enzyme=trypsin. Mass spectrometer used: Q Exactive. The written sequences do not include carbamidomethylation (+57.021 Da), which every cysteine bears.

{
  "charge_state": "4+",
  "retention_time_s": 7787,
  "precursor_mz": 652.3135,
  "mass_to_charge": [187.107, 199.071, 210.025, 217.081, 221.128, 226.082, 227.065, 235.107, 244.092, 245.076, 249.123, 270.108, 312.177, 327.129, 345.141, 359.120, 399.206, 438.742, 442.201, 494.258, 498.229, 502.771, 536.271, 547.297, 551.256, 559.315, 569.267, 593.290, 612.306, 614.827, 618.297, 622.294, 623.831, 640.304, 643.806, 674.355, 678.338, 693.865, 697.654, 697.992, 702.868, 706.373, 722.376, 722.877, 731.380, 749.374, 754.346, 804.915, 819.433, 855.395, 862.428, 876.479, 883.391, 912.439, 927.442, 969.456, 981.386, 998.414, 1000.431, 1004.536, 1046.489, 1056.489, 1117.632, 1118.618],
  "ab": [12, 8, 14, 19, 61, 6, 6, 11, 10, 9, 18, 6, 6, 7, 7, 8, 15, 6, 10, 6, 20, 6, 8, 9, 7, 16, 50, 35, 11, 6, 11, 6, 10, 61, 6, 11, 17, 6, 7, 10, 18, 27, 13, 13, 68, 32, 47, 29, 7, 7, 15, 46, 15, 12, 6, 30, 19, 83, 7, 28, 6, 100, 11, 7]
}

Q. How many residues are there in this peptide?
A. 24 residues in total.

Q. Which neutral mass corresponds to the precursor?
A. The value is 2605.225 Da, the product of (m/z − 1.00728) and 4.

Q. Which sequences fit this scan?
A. [Gln->pyro-Glu]-QRTEAANEDFGGTELQGLLGHSHR
Est. probability: 99%

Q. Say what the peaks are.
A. [(998.414, "b9+"), (731.380, "y14++"), (640.304, "b6+"), (569.267, "b5+"), (754.346, "b7+"), (876.479, "y8+"), (593.290, "y5+"), (804.915, "y15++"), (1004.536, "y9+"), (706.373, "y6+"), (498.229, "b4+"), (981.386, "b9-NH3+"), (217.081, "int(ED-CO)"), (702.868, "y13++"), (559.315, "y10++"), (399.206, "y3+"), (862.428, "y16++"), (883.391, "b8+"), (722.877, "y14-H2O++ isotope"), (722.376, "y14-H2O++"), (674.355, "y12++"), (612.306, "a6+"), (618.297, "y17+++"), (442.201, "b8++"), (244.092, "int(NE)"), (623.831, "y11++"), (245.076, "int(ED)"), (536.271, "y4+"), (359.120, "int(NED)"), (855.395, "a8+"), (551.256, "b5-H2O+"), (345.141, "int(GGTE)"), (226.082, "int(NE-H2O)"), (227.065, "int(ED-H2O)"), (1046.489, "y20-NH3++"), (494.258, "y9-NH3++"), (502.771, "y9++"), (693.865, "y13-H2O++"), (438.742, "y8++"), (622.294, "b6-H2O+"), (614.827, "y11-H2O++"), (312.177, "y2+")]

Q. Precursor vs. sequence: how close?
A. By calculation the m/z is 652.3140, which means an error of -0.8 ppm.

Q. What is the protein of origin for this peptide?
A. Protein smoothened (smo, P91682), residues 991 to 1014.